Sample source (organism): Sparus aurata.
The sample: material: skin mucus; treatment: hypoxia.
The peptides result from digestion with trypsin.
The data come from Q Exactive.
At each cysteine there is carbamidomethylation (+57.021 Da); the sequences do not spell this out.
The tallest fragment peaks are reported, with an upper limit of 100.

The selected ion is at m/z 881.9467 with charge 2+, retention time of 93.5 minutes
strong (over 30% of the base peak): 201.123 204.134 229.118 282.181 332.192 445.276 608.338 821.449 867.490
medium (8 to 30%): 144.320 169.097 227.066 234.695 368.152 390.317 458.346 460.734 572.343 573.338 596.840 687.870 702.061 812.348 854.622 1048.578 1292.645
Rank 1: EVIEDENINVYLQGK
Estimated probability: 0.99
PTMs: none
Molecular formula: C77H123N19O28
Intensity explained: 47%
Cleavages seen: 8 of 14
Organism: Sparus aurata
Measured neutral mass: 1761.879 Da
What each peak is: 608.338 = y_5 | 229.118 = b_2 | 201.123 = a_2 | 821.449 = y_7 | 204.134 = y_2 | 445.276 = y_4 | 332.192 = y_3 | 1292.645 = y_11 | 1048.578 = y_9